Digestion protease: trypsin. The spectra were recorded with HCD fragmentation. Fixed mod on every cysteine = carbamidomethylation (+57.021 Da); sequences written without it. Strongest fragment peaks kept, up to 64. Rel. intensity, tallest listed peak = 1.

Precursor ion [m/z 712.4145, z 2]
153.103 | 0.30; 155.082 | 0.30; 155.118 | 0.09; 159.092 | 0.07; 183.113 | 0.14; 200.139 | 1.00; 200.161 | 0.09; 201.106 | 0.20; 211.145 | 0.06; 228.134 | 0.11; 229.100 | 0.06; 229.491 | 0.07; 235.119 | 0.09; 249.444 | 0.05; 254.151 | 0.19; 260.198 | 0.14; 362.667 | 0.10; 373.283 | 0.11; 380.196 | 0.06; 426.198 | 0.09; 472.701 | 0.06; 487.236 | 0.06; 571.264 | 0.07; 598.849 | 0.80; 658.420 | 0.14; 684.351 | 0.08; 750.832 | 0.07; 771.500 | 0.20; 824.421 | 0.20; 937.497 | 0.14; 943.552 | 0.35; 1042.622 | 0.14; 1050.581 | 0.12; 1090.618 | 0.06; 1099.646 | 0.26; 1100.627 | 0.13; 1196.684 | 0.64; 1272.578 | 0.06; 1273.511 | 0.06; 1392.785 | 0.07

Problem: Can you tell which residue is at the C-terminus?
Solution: K = lysine.

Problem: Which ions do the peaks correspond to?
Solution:
| m/z | ion |
|---|---|
| 155.082 | int. PG |
| 200.139 | a2+ |
| 211.145 | int. IP |
| 228.134 | b2+ |
| 254.151 | int. PGV |
| 260.198 | y2+ |
| 373.283 | y3+ |
| 426.198 | int. PGVGD |
| 598.849 | y12++ |
| 658.420 | y6+ |
| 771.500 | y7+ |
| 943.552 | y9+ |
| 1042.622 | y10+ |
| 1099.646 | y11+ |
| 1196.684 | y12+ |

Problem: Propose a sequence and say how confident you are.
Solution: NIPGVGDLGLDLIK
ID confidence: 0.99

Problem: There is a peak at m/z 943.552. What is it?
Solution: That peak, m/z 943.552, is y9+: the last 9 residues (GDLGLDLIK), charge 1+.